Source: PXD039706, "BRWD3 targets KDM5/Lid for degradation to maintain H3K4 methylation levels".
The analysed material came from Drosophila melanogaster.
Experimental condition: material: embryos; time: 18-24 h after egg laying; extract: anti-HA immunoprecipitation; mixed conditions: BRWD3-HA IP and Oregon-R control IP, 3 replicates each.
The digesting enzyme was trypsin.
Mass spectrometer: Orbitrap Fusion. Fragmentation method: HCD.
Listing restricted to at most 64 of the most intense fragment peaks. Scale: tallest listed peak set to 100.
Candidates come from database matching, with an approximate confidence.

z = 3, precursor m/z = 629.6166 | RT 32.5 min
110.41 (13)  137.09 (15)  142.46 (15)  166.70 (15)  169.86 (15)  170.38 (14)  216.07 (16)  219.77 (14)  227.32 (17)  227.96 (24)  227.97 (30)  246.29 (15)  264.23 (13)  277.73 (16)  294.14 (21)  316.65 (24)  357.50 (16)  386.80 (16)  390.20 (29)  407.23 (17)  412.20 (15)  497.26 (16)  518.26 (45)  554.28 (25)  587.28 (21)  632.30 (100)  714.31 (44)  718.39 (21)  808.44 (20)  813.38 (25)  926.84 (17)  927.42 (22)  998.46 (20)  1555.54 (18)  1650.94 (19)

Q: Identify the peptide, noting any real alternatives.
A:
1. (tmt)-C(cam)QNPC(cam)ANVC(cam)GHNAR (0.99)

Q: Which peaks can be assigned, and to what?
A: 390.20 = b_1, 497.26 = y_4, 518.26 = b_2, 554.28 = y_5, 632.30 = b_3, 714.31 = y_6, 813.38 = y_7, 927.42 = y_8, 998.46 = y_9

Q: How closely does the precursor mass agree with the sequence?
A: The calculated m/z comes out at 629.6172, for an error of -0.9 ppm.

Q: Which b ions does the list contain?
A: b1, b2 and b3.

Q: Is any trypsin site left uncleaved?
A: None.